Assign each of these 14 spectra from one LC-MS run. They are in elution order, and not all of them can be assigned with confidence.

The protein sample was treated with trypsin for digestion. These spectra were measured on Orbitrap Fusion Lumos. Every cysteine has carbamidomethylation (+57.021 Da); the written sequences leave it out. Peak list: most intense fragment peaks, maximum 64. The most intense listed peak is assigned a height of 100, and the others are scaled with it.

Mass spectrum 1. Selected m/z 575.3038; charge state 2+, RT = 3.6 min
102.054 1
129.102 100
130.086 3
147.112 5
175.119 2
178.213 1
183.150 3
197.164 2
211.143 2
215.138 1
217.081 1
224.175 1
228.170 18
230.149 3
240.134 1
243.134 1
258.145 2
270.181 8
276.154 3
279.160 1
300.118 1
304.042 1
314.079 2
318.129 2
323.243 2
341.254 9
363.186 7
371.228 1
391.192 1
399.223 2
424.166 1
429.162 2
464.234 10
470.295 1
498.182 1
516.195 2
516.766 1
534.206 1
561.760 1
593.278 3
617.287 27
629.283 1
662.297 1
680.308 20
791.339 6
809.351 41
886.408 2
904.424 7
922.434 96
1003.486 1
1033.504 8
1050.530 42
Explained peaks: 147.112 (y(1) +K); 276.154 (y(2) +E); 363.186 (y(3) +S); 464.234 (y(4) +T); 593.278 (y(5) +E); 680.308 (y(6) +S); 809.351 (y(7) +E); 922.434 (y(8) +I); 1050.530 (y(9) +K); 228.170 (b(2) +VK); 341.254 (b(3) +I); 470.295 (b(4) +E); 1003.486 (b(9)); 129.102 (y(1)-H2O); 130.086 (y(1)-NH3); 258.145 (y(2)-H2O); 662.297 (y(6)-H2O); 791.339 (y(7)-H2O); 904.424 (y(8)-H2O); 1033.504 (y(9)-NH3); 516.766 (y(9)-H2O²⁺); 211.143 (b(2)-NH3); 323.243 (b(3)-H2O); 215.138 (internal-IE-CO); 217.081 (internal-ES); 243.134 (internal-IE); 300.118 (internal-SET-H2O); 318.129 (internal-SET); 371.228 (internal-KIE); 102.054 (imm(E))
Possible sequences:
* VKIESETSEK 99%
Molecular formula: C48H84N12O20; Theoretical neutral mass: 1148.5925 Da; Matched intensity: 86%; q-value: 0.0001

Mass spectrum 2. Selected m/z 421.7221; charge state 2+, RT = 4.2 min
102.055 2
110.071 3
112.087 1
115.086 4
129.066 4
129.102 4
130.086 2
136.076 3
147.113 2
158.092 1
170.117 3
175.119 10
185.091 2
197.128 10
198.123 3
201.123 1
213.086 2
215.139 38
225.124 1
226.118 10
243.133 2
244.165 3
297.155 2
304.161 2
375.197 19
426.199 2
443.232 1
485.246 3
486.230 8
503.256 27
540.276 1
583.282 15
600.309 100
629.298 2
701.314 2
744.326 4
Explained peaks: 175.119 (y(1) +R); 304.161 (y(2) +E); 375.197 (y(3) +A); 503.256 (y(4) +Q); 600.309 (y(5) +P); 243.133 (b(2) +EI); 158.092 (y(1)-NH3); 485.246 (y(4)-H2O); 486.230 (y(4)-NH3); 583.282 (y(5)-NH3); 225.124 (b(2)-H2O); 102.055 (a(1)); 215.139 (a(2)); 198.123 (internal-PQ-CO); 226.118 (internal-PQ); 297.155 (internal-PQA); 426.199 (internal-PQAE); 112.087 (imm(R-NH3))
Possible sequences:
* EIPQAER 99%
Molecular formula: C35H59N11O13; Theoretical neutral mass: 841.4294 Da; Matched intensity: 82%; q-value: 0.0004

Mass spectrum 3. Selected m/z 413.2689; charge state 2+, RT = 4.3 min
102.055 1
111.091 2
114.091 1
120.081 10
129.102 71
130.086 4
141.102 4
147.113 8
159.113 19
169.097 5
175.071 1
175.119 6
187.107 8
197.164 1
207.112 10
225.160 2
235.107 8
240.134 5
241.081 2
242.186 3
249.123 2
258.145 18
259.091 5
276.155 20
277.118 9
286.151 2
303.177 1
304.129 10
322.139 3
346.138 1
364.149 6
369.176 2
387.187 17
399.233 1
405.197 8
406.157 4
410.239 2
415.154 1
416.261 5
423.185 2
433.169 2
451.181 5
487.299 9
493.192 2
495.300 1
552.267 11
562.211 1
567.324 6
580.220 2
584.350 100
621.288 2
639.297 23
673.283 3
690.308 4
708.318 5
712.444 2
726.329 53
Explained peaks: 175.119 (y(1) +R); 303.177 (y(2) +Q); 416.261 (y(3) +L); 487.299 (y(4) +A); 584.350 (y(5) +P); 712.444 (y(6) +K); 242.186 (b(2) +IK); 286.151 (y(2)-NH3); 399.233 (y(3)-NH3); 567.324 (y(5)-NH3); 225.160 (b(2)-NH3); 410.239 (internal-PALQ)
Possible sequences:
* IKPALQR 80%
* LKPALQR 20%
These differ only by I and L, which have the same mass.

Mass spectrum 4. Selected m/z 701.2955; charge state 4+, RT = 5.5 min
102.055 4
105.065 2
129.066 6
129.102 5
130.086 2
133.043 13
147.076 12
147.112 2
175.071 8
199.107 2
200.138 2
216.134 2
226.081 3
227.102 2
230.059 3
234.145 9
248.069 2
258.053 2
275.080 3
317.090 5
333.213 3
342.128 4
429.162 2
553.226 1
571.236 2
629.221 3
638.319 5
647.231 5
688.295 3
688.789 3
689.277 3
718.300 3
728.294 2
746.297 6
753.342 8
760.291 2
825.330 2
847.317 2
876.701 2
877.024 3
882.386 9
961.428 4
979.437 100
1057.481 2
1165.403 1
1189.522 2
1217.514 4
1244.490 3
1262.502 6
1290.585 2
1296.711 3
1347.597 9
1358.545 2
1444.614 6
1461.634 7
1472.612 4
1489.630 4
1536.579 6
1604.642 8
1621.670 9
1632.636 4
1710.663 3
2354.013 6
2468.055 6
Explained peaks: 147.112 (y(1) +K); 234.145 (y(2) +S); 333.213 (y(3) +V); 638.319 (y(6) +SSM); 753.342 (y(7) +D); 882.386 (y(8) +E); 979.437 (y(9) +P); 2354.013 (y(21)); 2468.055 (y(22) +N); 876.701 (y(23)³⁺ +C); 175.071 (b(2) +SS); 129.102 (y(1)-H2O); 130.086 (y(1)-NH3); 216.134 (y(2)-H2O); 961.428 (y(9)-H2O); 317.090 (b(3)-H2O); 847.317 (b(15)-NH3²⁺); 147.076 (a(2)); 199.107 (internal-PE-CO); 227.102 (internal-PE); 230.059 (internal-SC-H2O); 248.069 (internal-SC); 275.080 (internal-CN); 342.128 (internal-PED); 429.162 (internal-PEDS); 647.231 (internal-PEDSSM); 102.055 (imm(E)); 133.043 (imm(C(cam)))
Possible sequences:
* SSCNGTCGDREDKENIPEDSSMVSK 90%
Molecular formula: C107H176N34O48S3; Theoretical neutral mass: 2801.1538 Da; Matched intensity: 63%; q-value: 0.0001

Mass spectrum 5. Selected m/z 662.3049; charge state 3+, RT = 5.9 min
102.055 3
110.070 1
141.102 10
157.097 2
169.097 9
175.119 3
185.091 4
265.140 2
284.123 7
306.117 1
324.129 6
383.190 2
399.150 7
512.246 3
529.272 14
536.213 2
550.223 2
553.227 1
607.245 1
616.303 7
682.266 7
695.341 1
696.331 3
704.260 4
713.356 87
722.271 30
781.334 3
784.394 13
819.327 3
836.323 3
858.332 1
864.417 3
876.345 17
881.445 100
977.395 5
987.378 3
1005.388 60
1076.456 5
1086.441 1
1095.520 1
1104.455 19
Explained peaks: 175.119 (y(1) +R); 529.272 (y(4) +PQE); 265.140 (y(4)²⁺); 616.303 (y(5) +S); 713.356 (y(6) +P); 784.394 (y(7) +A); 881.445 (y(8) +P); 324.129 (b(3) +GEH); 550.223 (b(5) +PE); 607.245 (b(6) +G); 722.271 (b(7) +D); 819.327 (b(8) +P); 876.345 (b(9) +G); 1005.388 (b(10) +E); 1104.455 (b(11) +V); 512.246 (y(4)-NH3); 695.341 (y(6)-H2O); 696.331 (y(6)-NH3); 864.417 (y(8)-NH3); 306.117 (b(3)-H2O); 704.260 (b(7)-H2O); 858.332 (b(9)-H2O); 987.378 (b(10)-H2O); 1086.441 (b(11)-H2O); 977.395 (a(10)); 1076.456 (a(11)); 141.102 (internal-PA-CO); 157.097 (internal-PS-CO); 169.097 (internal-PA); 185.091 (internal-PS); 284.123 (internal-PEG); 383.190 (internal-PGEV); 399.150 (internal-PEGD); 553.227 (internal-PEGDPG); 102.055 (imm(E)); 110.070 (imm(H))
Possible sequences:
* GEHPEGDPGEVPAPSPQER 99%
Molecular formula: C83H125N25O32; Theoretical neutral mass: 1983.8922 Da; Matched intensity: 96%; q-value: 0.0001

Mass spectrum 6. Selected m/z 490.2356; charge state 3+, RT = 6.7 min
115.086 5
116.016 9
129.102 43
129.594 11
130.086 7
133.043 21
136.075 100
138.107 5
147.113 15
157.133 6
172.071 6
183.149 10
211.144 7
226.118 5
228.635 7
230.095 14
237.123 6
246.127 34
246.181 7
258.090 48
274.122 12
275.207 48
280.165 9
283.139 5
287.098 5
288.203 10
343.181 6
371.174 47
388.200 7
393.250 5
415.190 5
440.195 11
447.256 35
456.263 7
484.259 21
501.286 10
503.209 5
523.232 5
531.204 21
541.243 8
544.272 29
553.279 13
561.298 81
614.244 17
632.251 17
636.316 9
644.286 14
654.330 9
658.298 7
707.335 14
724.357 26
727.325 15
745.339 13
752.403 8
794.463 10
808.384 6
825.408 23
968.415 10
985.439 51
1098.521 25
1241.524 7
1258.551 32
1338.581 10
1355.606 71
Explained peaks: 147.113 (y(1) +K); 275.207 (y(2) +K); 138.107 (y(2)²⁺); 447.256 (y(4) +GD); 561.298 (y(5) +N); 724.357 (y(6) +Y); 825.408 (y(7) +T); 985.439 (y(8) +C); 1098.521 (y(9) +I); 1258.551 (y(10) +C); 1355.606 (y(11) +P); 211.144 (b(2) +LP); 371.174 (b(3) +C); 484.259 (b(4) +I); 644.286 (b(5) +C); 745.339 (b(6) +T); 129.102 (y(1)-H2O); 130.086 (y(1)-NH3); 129.594 (y(2)-NH3²⁺); 544.272 (y(5)-NH3); 707.335 (y(6)-NH3); 808.384 (y(7)-NH3); 968.415 (y(8)-NH3); 1241.524 (y(10)-NH3); 1338.581 (y(11)-NH3); 727.325 (b(6)-H2O); 183.149 (a(2)); 343.181 (a(3)); 456.263 (a(4)); 172.071 (internal-NG); 230.095 (internal-PC-CO); 246.127 (internal-CI-CO); 258.090 (internal-PC); 274.122 (internal-CI); 287.098 (internal-NGD); 415.190 (internal-NGDK); 531.204 (internal-PCIC); 632.251 (internal-PCICT); 133.043 (imm(C(cam))); 136.075 (imm(Y))
Possible sequences:
* LPCICTYNGDKK 99%
Molecular formula: C62H101N17O20S2; Theoretical neutral mass: 1467.6850 Da; Matched intensity: 83%; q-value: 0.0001

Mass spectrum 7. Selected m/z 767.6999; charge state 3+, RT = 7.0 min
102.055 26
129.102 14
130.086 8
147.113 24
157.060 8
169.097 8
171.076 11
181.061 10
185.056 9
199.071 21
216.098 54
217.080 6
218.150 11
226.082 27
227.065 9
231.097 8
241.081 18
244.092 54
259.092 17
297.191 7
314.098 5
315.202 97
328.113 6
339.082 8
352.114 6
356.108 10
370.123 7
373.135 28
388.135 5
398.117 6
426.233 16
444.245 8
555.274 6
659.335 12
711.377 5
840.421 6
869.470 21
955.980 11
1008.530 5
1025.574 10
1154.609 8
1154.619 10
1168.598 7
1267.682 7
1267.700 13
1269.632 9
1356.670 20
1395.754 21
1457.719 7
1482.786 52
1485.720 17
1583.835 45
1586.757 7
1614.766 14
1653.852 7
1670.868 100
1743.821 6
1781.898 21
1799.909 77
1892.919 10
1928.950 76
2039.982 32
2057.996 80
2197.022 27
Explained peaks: 147.113 (y(1) +K); 218.150 (y(2) +A); 315.202 (y(3) +P); 444.245 (y(4) +E); 659.335 (y(6) +SQ); 869.470 (y(8) +PL); 1025.574 (y(9) +R); 1154.619 (y(10) +E); 1267.700 (y(11) +I); 1395.754 (y(12) +Q); 1482.786 (y(13) +S); 1583.835 (y(14) +T); 1670.868 (y(15) +S); 1799.909 (y(16) +E); 1928.950 (y(17) +E); 2057.996 (y(18) +E); 244.092 (b(2) +NE); 373.135 (b(3) +E); 129.102 (y(1)-H2O); 130.086 (y(1)-NH3); 297.191 (y(3)-H2O); 426.233 (y(4)-H2O); 555.274 (y(5)-NH3); 1653.852 (y(15)-NH3); 1781.898 (y(16)-H2O); 955.980 (y(17)-H2O²⁺); 2039.982 (y(18)-H2O); 226.082 (b(2)-H2O); 227.065 (b(2)-NH3); 356.108 (b(3)-NH3); 216.098 (a(2)); 169.097 (internal-PA); 199.071 (internal-ES-H2O); 217.080 (internal-ES); 231.097 (internal-EE-CO); 241.081 (internal-EE-H2O); 259.092 (internal-EE); 370.123 (internal-EEE-H2O); 388.135 (internal-EEE); 102.055 (imm(E))
Possible sequences:
* NEEEESTSQIERPLSQEPAK 99%
Molecular formula: C94H153N27O40; Theoretical neutral mass: 2300.0768 Da; Matched intensity: 83%; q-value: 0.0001

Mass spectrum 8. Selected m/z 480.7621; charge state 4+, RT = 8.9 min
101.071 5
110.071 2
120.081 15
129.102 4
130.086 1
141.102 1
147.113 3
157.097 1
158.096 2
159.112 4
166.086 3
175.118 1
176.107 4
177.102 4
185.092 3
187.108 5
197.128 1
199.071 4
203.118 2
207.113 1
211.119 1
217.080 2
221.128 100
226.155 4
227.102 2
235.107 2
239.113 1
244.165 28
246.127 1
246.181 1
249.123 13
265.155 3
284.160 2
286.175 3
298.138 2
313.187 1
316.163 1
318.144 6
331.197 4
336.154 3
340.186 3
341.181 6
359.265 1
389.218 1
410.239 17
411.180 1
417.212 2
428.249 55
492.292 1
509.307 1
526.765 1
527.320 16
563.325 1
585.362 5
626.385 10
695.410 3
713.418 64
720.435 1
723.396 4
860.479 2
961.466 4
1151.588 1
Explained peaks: 147.113 (y(1) +K); 246.181 (y(2) +V); 359.265 (y(3) +L); 585.362 (y(5) +PE); 411.180 (b(3) +CLH); 1151.588 (b(10)); 129.102 (y(1)-H2O); 130.086 (y(1)-NH3); 246.127 (a(2)); 110.071 (imm(H))
Possible sequences:
* CLHSLTDKVPPSPELVK 90%
Molecular formula: C85H142N22O26S; Theoretical neutral mass: 1919.0186 Da; Matched intensity: 5%; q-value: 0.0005

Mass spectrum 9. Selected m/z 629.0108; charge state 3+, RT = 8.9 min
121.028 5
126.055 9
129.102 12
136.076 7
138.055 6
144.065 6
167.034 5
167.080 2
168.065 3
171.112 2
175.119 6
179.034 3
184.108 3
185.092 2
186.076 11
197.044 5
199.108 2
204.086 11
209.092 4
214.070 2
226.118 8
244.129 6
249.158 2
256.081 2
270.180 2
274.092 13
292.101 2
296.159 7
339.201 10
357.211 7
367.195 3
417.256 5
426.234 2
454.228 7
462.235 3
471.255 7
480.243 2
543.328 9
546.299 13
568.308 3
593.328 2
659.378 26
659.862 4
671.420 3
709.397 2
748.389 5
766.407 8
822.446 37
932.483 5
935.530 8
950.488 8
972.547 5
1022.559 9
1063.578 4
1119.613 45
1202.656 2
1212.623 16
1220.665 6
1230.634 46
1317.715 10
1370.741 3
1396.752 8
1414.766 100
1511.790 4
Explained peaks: 175.119 (y(1) +R); 417.256 (y(3) +NK); 546.299 (y(4) +E); 659.378 (y(5) +L); 822.446 (y(6) +Y); 935.530 (y(7) +I); 1022.559 (y(8) +S); 1119.613 (y(9) +P); 1220.665 (y(10) +T); 1317.715 (y(11) +P); 1414.766 (y(12) +P); 244.129 (b(2) +DK); 357.211 (b(3) +L); 471.255 (b(4) +N); 568.308 (b(5) +P); 766.407 (b(7) +PT); 950.488 (b(9) +PS); 1063.578 (b(10) +I); 1202.656 (y(10)-H2O); 1396.752 (y(12)-H2O); 1511.790 (y(13)-NH3); 226.118 (b(2)-H2O); 339.201 (b(3)-H2O); 454.228 (b(4)-NH3); 932.483 (b(9)-H2O); 167.080 (internal-PS-H2O); 171.112 (internal-PT-CO); 185.092 (internal-PS); 199.108 (internal-PT); 296.159 (internal-PPT); 480.243 (internal-PPTPS); 593.328 (internal-PPTPSI); 136.076 (imm(Y))
Possible sequences:
* DKLNPPTPSIYLENKR 95%
Molecular formula: C84H137N23O26; Theoretical neutral mass: 1884.0105 Da; Matched intensity: 65%; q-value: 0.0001

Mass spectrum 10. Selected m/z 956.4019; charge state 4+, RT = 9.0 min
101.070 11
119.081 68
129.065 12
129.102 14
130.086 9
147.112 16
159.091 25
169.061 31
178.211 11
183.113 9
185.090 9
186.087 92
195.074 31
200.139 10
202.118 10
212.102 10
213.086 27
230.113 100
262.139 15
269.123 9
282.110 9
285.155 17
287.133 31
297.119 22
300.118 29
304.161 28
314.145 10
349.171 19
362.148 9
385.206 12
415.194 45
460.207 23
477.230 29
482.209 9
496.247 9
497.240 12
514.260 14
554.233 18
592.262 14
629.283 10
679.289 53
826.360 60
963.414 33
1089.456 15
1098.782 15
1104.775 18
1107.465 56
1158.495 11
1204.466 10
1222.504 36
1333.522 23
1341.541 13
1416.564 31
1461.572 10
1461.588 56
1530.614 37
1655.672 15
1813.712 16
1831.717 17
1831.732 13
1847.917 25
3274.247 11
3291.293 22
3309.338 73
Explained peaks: 147.112 (y(1) +K); 262.139 (y(2) +D); 349.171 (y(3) +S); 477.230 (y(4) +Q); 592.262 (y(5) +D); 679.289 (y(6) +S); 826.360 (y(7) +F); 963.414 (y(8) +H); 482.209 (y(8)²⁺); 1107.465 (y(10) +GS); 554.233 (y(10)²⁺); 1222.504 (y(11) +D); 3309.338 (y(28)); 230.113 (b(2) +TQ); 287.133 (b(3) +G); 415.194 (b(4) +Q); 514.260 (b(5) +V); 129.102 (y(1)-H2O); 130.086 (y(1)-NH3); 460.207 (y(4)-NH3); 1089.456 (y(10)-H2O); 1333.522 (y(12)-NH3); 1461.588 (y(13)-NH3); 3291.293 (y(28)-H2O); 212.102 (b(2)-H2O); 213.086 (b(2)-NH3); 269.123 (b(3)-H2O); 496.247 (b(5)-H2O); 497.240 (b(5)-NH3); 202.118 (a(2)); 186.087 (internal-QG); 282.110 (internal-PDS-H2O); 285.155 (internal-GQV); 300.118 (internal-PDS); 314.145 (internal-QGQ); 101.070 (imm(Q)); 159.091 (imm(W))
Possible sequences:
* TQGQVPDSLTDDREEEENWDQQDGSHFSDQSDK 90%
Molecular formula: C155H228N46O68; Theoretical neutral mass: 3821.5797 Da; Matched intensity: 68%; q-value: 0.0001

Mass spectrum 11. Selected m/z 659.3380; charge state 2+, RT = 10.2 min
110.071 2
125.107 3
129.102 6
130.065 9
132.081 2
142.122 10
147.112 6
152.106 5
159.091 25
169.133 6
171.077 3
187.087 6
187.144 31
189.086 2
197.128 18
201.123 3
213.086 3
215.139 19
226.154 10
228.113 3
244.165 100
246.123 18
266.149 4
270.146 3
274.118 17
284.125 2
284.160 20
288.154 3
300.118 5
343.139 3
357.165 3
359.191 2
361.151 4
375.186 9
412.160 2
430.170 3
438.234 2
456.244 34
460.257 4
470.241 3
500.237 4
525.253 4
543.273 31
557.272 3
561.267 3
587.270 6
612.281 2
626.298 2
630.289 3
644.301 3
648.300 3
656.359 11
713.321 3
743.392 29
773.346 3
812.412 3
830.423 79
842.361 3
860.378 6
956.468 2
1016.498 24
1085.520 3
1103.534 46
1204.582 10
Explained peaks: 147.112 (y(1) +K); 244.165 (y(2) +P); 359.191 (y(3) +D); 456.244 (y(4) +P); 543.273 (y(5) +S); 656.359 (y(6) +L); 743.392 (y(7) +S); 830.423 (y(8) +S); 1016.498 (y(9) +W); 1103.534 (y(10) +S); 1204.582 (y(11) +T); 215.139 (b(2) +LT); 129.102 (y(1)-H2O); 226.154 (y(2)-H2O); 438.234 (y(4)-H2O); 812.412 (y(8)-H2O); 500.237 (y(9)-NH3²⁺); 1085.520 (y(10)-H2O); 197.128 (b(2)-H2O); 284.160 (b(3)-H2O); 470.241 (b(4)-H2O); 557.272 (b(5)-H2O); 644.301 (b(6)-H2O); 187.144 (a(2)); 171.077 (internal-TS-H2O); 189.086 (internal-TS); 201.123 (internal-SL); 213.086 (internal-PD); 246.123 (internal-SW-CO); 270.146 (internal-SSL-H2O); 274.118 (internal-SW); 288.154 (internal-SSL); 300.118 (internal-SPD); 343.139 (internal-SWS-H2O); 361.151 (internal-SWS); 375.186 (internal-SSLS); 159.091 (imm(W))
Possible sequences:
* LTSWSSLSPDPK 99%
Molecular formula: C59H92N14O20; Theoretical neutral mass: 1316.6612 Da; Matched intensity: 85%; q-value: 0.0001

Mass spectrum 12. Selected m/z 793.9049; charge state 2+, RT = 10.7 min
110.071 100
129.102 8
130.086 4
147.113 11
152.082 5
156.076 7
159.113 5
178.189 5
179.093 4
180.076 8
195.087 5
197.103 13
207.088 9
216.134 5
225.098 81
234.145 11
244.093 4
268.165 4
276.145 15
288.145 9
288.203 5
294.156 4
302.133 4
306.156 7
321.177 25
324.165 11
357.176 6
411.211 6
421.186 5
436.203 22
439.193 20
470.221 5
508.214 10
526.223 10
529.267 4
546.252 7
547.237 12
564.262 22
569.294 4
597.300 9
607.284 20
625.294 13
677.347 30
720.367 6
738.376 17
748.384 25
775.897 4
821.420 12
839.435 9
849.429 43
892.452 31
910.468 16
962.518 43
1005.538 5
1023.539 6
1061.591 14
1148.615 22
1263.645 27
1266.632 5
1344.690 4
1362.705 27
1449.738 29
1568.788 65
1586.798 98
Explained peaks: 147.113 (y(1) +K); 234.145 (y(2) +S); 321.177 (y(3) +S); 436.203 (y(4) +D); 564.262 (y(5) +Q); 677.347 (y(6) +L); 748.384 (y(7) +A); 849.429 (y(8) +T); 962.518 (y(9) +L); 1061.591 (y(10) +V); 1148.615 (y(11) +S); 1263.645 (y(12) +D); 1362.705 (y(13) +V); 1449.738 (y(14) +S); 225.098 (b(2) +HS); 324.165 (b(3) +V); 439.193 (b(4) +D); 526.223 (b(5) +S); 625.294 (b(6) +V); 738.376 (b(7) +L); 839.435 (b(8) +T); 910.468 (b(9) +A); 1023.539 (b(10) +L); 1266.632 (b(12) +QD); 129.102 (y(1)-H2O); 130.086 (y(1)-NH3); 216.134 (y(2)-H2O); 546.252 (y(5)-H2O); 547.237 (y(5)-NH3); 1344.690 (y(13)-H2O); 207.088 (b(2)-H2O); 306.156 (b(3)-H2O); 421.186 (b(4)-H2O); 508.214 (b(5)-H2O); 607.284 (b(6)-H2O); 720.367 (b(7)-H2O); 821.420 (b(8)-H2O); 411.211 (b(8)-H2O²⁺); 892.452 (b(9)-H2O); 1005.538 (b(10)-H2O); 197.103 (a(2)); 597.300 (a(6)); 1586.798 (precursor); 244.093 (internal-QD); 302.133 (internal-SVD); 357.176 (internal-LQD); 110.071 (imm(H))
Possible sequences:
* HSVDSVLTALQDSSK 99%
Molecular formula: C66H111N19O26; Theoretical neutral mass: 1585.7948 Da; Matched intensity: 85%; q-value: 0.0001

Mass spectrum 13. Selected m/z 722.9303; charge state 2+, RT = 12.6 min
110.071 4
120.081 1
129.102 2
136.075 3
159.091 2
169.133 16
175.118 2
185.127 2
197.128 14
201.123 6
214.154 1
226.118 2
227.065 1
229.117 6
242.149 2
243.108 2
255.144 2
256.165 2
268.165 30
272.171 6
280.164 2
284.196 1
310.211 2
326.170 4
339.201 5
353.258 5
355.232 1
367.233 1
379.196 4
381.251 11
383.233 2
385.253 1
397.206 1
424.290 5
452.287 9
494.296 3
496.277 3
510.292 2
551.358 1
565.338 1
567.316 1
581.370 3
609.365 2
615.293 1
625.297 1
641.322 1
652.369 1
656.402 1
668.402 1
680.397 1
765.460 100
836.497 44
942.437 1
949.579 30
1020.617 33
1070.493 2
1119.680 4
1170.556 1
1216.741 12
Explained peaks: 175.118 (y(1) +R); 272.171 (y(2) +P); 385.253 (y(3) +I); 581.370 (y(5) +PV); 668.402 (y(6) +S); 765.460 (y(7) +P); 383.233 (y(7)²⁺); 836.497 (y(8) +A); 949.579 (y(9) +L); 1020.617 (y(10) +A); 1119.680 (y(11) +V); 1216.741 (y(12) +P); 229.117 (b(2) +VE); 326.170 (b(3) +P); 496.277 (b(5) +VA); 609.365 (b(6) +L); 680.397 (b(7) +A); 255.144 (y(2)-NH3); 201.123 (a(2)); 169.133 (internal-PV-CO); 185.127 (internal-AL); 197.128 (internal-PV); 256.165 (internal-ALA); 268.165 (internal-PVA); 284.196 (internal-VAL); 310.211 (internal-PVI); 355.232 (internal-VALA); 381.251 (internal-PVAL); 397.206 (internal-EPVA); 452.287 (internal-PVALA); 494.296 (internal-PSPVI)
Possible sequences:
* VEPVALAPSPVIPR 99%
Molecular formula: C67H113N17O18; Theoretical neutral mass: 1443.8449 Da; Matched intensity: 86%; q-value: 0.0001

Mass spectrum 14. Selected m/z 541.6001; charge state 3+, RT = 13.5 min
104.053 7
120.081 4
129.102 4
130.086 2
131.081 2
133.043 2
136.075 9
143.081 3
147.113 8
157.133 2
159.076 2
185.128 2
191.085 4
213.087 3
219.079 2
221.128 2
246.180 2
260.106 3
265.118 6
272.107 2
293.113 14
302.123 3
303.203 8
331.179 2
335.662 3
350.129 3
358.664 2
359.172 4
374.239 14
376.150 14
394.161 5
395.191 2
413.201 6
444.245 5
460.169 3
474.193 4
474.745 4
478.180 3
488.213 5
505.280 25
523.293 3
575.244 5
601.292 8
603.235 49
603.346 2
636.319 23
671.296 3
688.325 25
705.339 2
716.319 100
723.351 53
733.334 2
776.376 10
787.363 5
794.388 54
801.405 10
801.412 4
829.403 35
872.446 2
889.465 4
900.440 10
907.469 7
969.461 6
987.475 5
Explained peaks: 147.113 (y(1) +K); 246.180 (y(2) +V); 303.203 (y(3) +G); 374.239 (y(4) +A); 505.280 (y(5) +M); 636.319 (y(6) +M); 723.351 (y(7) +S); 794.388 (y(8) +A); 907.469 (y(9) +L); 474.193 (b(4)); 603.235 (b(5) +E); 302.123 (b(5)²⁺); 716.319 (b(6) +L); 358.664 (b(6)²⁺); 829.403 (b(7) +L); 900.440 (b(8) +A); 987.475 (b(9) +S); 129.102 (y(1)-H2O); 130.086 (y(1)-NH3); 705.339 (y(7)-H2O); 776.376 (y(8)-H2O); 889.465 (y(9)-H2O); 293.113 (b(5)-H2O²⁺); 969.461 (b(9)-H2O); 575.244 (a(5)); 688.325 (a(6)); 801.405 (a(7)); 872.446 (a(8)); 131.081 (internal-AS-CO); 157.133 (internal-LA-CO); 159.076 (internal-AS); 185.128 (internal-LA); 191.085 (internal-SM-CO); 219.079 (internal-SM); 260.106 (internal-MAG); 359.172 (internal-MAGV); 488.213 (internal-SRDE); 104.053 (imm(M))
Possible sequences:
* DSRDELLASMMAGVK 99%
Molecular formula: C66H115N19O24S2; Theoretical neutral mass: 1621.7804 Da; Matched intensity: 83%; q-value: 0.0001